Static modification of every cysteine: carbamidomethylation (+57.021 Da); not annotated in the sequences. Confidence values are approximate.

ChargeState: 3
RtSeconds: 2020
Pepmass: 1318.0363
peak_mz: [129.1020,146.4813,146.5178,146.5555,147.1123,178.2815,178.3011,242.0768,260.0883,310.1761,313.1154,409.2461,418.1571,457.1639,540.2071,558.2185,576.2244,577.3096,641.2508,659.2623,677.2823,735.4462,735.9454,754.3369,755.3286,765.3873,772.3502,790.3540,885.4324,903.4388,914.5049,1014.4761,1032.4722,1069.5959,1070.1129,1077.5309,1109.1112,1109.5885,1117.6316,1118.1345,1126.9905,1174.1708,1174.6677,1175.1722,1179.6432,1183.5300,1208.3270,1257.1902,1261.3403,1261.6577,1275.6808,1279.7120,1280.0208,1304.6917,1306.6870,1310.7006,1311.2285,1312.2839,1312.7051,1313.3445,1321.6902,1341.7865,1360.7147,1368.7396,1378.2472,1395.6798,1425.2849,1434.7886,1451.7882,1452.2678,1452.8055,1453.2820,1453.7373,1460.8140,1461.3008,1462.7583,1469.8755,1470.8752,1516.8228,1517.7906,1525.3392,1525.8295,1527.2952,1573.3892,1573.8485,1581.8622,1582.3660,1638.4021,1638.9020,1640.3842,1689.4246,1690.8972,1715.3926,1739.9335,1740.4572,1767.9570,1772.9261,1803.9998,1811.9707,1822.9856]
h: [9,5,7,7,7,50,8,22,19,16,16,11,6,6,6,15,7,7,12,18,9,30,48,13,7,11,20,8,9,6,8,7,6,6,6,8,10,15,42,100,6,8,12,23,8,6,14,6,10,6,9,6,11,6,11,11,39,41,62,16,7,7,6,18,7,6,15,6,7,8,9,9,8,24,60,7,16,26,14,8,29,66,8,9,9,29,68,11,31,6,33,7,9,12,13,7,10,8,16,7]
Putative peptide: DGSASGTTLLEALDCILPPTR(+0.98)PTDKPLRLPLQDVYK (tentative) / DGSASGTTLLEALDCILPPTRPTDKPLRLPLQ(+0.98)DVYK (doubtful)
Localization is not certain.
Observed mass: 3951.087 Da
Ion assignments (top candidate): 1118.1345 y19++; 1582.3660 y27++ isotope; 1525.8295 y26++ isotope; 735.9454 y12++ isotope; 1311.2285 y22++; 1638.9020 y28++ isotope; 735.4462 y12++; 1581.8622 y27++; 1525.3392 y26++; 1470.8752 y12 isotope; 1460.8140 y25++; 1175.1722 y20++ isotope; 242.0768 b3-H2O; 772.3502 b9-H2O; 260.0883 b3; 1368.7396 y23++; 659.2623 b8-H2O; 310.1761 y2; 1469.8755 y12; 313.1154 b4-H2O; 1425.2849 y24++; 558.2185 b7-H2O; 1516.8228 y26-NH3++; 1174.6677 y20++; 409.2461 y3; 1638.4021 y28++; 1109.1112 y19-H2O++; 885.4324 b10-H2O; 129.1020 y1-H2O; 677.2823 b8; 1452.2678 y25-NH3++; 790.3540 b9; 1451.7882 y25-H2O++; 1767.9570 y31++; 1341.7865 y11; 1014.4761 b11-H2O; 147.1123 y1; 576.2244 b7; 903.4388 b10; 418.1571 b5; 1069.5959 y18++; 1032.4722 b11; 457.1639 b6-H2O

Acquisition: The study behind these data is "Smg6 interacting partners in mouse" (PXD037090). Sample from Mus musculus. Protease used: trypsin. Spectra from LTQ Orbitrap Elite, fragmentation method HCD.